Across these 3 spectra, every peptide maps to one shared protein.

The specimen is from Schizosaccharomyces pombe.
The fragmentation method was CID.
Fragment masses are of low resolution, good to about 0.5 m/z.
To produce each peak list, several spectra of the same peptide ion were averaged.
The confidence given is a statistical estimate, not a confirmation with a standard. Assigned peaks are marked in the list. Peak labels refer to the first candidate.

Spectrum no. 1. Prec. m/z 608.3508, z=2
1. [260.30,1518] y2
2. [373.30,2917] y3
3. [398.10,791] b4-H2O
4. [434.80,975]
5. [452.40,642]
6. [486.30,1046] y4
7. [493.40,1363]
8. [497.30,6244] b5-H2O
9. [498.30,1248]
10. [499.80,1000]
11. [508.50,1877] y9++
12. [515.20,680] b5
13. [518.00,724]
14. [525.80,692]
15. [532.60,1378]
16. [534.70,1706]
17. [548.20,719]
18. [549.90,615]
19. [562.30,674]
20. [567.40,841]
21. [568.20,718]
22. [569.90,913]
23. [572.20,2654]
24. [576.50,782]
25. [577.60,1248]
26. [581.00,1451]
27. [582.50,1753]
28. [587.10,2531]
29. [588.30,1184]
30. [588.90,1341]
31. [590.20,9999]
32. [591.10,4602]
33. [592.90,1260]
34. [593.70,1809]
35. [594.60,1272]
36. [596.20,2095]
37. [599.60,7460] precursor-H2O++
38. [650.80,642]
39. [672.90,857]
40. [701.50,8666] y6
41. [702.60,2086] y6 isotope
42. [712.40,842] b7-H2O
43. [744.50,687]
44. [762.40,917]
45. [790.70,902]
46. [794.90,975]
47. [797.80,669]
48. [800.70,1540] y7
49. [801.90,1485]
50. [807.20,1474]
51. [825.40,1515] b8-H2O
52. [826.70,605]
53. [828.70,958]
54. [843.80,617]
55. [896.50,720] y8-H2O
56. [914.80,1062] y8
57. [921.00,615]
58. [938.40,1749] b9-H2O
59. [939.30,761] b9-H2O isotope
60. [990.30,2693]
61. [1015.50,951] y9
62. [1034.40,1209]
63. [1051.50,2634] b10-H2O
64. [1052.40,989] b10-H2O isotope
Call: EATNVNTIIIK
Probability: 99%

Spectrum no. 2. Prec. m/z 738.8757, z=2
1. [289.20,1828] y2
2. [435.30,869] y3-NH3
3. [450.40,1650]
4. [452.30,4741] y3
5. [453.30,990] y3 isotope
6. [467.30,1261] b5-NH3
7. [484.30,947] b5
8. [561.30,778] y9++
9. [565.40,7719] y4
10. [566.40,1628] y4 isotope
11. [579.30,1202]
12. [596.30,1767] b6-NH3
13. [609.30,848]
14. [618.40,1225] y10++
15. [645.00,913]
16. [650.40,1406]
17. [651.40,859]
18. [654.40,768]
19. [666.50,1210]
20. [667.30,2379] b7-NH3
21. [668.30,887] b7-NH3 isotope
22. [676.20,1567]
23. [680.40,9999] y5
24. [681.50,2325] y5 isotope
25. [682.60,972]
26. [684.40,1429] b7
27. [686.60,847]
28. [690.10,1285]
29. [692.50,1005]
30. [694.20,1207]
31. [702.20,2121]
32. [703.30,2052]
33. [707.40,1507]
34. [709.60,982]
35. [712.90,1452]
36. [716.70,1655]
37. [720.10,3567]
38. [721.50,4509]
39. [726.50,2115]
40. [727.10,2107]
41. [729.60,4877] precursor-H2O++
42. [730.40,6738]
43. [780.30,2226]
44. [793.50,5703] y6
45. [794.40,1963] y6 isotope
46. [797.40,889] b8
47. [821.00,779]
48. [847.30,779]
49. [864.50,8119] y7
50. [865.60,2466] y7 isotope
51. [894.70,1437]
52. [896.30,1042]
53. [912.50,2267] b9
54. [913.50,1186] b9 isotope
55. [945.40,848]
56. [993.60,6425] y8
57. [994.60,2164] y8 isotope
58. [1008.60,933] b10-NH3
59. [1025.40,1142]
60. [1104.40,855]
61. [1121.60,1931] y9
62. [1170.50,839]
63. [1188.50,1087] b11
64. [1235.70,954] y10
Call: IGANQEALDLYNR
Probability: 99%

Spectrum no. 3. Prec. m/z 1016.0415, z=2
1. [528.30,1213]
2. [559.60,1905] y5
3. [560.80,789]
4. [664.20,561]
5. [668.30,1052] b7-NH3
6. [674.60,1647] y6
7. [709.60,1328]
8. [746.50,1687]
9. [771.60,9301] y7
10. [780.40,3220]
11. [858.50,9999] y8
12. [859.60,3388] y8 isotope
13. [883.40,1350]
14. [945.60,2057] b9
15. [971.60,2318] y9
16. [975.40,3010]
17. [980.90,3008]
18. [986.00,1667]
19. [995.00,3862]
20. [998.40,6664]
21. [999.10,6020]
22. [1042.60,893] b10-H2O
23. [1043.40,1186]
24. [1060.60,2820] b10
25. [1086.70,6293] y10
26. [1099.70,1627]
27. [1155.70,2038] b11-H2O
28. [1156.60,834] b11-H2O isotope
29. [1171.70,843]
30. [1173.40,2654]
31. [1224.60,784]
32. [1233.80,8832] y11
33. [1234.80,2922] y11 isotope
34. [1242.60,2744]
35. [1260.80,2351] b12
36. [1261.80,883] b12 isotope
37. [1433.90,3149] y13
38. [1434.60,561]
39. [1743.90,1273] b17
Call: GLQDLASIFDLSPDSALLR
Probability: 99%

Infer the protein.
Peroxide stress-activated histidine kinase mak3 (mak3, O74539).